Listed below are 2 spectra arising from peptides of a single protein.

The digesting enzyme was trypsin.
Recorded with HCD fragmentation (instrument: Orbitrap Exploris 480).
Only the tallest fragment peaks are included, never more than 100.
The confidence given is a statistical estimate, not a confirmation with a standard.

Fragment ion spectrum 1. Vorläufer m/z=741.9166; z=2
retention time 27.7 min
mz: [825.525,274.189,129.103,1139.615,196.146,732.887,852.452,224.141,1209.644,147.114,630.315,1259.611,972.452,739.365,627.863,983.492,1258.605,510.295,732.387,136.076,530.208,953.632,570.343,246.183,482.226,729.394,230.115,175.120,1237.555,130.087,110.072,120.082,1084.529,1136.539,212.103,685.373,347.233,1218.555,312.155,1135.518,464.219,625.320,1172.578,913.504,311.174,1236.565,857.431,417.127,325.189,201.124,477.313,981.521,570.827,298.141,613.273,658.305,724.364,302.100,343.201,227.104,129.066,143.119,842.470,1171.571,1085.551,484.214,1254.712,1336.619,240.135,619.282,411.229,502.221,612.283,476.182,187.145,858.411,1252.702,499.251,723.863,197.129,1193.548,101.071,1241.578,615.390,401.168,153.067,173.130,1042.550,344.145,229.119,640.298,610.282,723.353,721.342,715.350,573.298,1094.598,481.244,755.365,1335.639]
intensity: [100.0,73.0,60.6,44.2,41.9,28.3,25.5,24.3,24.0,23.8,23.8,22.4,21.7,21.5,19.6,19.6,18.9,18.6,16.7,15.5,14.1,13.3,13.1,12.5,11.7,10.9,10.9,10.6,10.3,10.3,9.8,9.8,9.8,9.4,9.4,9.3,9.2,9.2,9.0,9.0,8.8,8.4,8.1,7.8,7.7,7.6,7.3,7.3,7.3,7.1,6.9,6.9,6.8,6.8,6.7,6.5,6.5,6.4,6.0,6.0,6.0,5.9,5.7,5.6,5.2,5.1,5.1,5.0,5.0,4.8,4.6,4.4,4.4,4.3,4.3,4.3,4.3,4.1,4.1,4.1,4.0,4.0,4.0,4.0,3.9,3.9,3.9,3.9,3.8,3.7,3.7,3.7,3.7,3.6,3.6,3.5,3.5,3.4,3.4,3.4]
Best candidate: LDN(+0.98)GEKPLLLDVR
Confidence: 0.99
Lower-ranked matches: none
Identified fragments: 175.12 y1 | 274.19 y2 | 615.39 y5 | 825.53 y7 | 953.63 y8 | 477.31 y8++ | 570.34 y10++ | 1254.71 y11 | 627.86 y11++ | 685.37 y12++ | 229.12 b2 | 344.15 b3 | 401.17 b4 | 530.21 b5 | 658.31 b6 | 755.37 b7 | 981.52 b9 | 1094.60 b10 | 1209.64 b11 | 640.30 b6-H2O | 201.12 a2 | 630.32 a6 | 302.10 internal N(+0.98)GE | 417.13 internal DN(+0.98)GE

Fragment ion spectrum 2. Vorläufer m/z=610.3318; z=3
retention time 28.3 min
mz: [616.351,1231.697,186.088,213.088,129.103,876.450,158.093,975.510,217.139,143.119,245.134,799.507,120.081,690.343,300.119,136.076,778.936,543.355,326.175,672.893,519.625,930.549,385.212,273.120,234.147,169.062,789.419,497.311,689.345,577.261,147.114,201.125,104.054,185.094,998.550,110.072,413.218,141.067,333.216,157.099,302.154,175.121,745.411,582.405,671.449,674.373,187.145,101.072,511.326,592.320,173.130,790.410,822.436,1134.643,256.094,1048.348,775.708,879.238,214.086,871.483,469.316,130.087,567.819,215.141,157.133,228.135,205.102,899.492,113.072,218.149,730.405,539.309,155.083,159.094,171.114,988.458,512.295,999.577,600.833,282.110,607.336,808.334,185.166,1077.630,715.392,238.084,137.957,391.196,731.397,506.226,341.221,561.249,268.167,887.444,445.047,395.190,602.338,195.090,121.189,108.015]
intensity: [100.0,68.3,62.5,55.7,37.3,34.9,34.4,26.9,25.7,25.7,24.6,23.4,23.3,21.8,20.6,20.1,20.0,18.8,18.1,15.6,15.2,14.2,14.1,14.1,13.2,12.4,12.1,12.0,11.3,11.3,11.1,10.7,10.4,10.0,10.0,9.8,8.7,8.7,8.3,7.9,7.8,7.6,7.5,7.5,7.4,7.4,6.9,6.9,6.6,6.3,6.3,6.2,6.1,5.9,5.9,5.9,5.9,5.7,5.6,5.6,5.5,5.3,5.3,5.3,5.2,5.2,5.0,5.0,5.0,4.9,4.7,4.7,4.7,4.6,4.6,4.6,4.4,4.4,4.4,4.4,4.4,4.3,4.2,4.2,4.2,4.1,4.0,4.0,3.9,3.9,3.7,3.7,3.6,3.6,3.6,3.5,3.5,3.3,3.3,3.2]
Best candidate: NASPDIPGFMGAKPIVSK
Confidence: 0.99
Lower-ranked matches: none
Identified fragments: 147.11 y1 | 234.15 y2 | 333.22 y3 | 543.36 y5 | 671.45 y6 | 799.51 y8 | 930.55 y9 | 1077.63 y10 | 539.31 y10++ | 1134.64 y11 | 567.82 y11++ | 1231.70 y12 | 616.35 y12++ | 672.89 y13++ | 730.41 y14++ | 778.94 y15++ | 519.63 y15+++ | 186.09 b2 | 273.12 b3 | 129.10 y1-H2O | 130.09 y1-NH3 | 215.14 y4-NH3++ | 169.06 b2-NH3 | 256.09 b3-NH3 | 789.42 b16-H2O++ | 158.09 a2 | 155.08 internal PG | 157.10 internal SP-CO | 185.09 internal SP | 213.09 internal PD | 268.17 internal IPG | 282.11 internal SPD-H2O | 300.12 internal SPD | 302.15 internal PGF | 326.18 internal PDI | 561.25 internal PGFMGA | 104.05 Imm-M | 120.08 Imm-F

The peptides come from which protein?
Pyridine nucleotide-disulfide oxidoreductase (C3Y92_12115, A0A4P6HL50, Solidesulfovibrio carbinolicus).

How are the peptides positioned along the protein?
NASPDIPGFMGAKPIVSK (371-388), LDNGEKPLLLDVR (474-486).

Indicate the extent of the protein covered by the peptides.
A total of 31 of 564 residues (5%).